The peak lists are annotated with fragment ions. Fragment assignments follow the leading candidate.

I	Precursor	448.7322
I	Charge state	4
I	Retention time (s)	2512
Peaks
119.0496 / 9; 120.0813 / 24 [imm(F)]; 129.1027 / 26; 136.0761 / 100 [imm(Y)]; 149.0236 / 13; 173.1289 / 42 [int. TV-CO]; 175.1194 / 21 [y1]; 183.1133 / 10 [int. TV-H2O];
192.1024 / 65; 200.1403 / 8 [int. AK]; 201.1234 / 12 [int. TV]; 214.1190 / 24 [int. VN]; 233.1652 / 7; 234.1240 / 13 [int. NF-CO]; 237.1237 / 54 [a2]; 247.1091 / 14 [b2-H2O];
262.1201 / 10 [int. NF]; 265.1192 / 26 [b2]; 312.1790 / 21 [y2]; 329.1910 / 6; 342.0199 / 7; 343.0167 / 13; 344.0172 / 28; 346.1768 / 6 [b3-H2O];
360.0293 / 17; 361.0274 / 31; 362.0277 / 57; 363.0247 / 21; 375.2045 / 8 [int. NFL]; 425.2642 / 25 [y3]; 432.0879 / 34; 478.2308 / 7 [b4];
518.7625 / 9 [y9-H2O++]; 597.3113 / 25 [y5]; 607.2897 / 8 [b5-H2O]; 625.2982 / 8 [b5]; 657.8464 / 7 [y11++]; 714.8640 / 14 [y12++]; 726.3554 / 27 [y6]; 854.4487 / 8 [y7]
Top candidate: YTVNFLEAKEGDLHR (prob. 99%)
Formula: C80H122N22O25
Calculated mass: 1790.8951 Da
Error: +2.5 ppm
Share of listed intensity explained: 61%
Cleavages seen: 10 of 14
Precursor neutral mass: 1790.900 Da

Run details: Sample from Homo sapiens. Digest: trypsin. Ion dissociation was performed by HCD.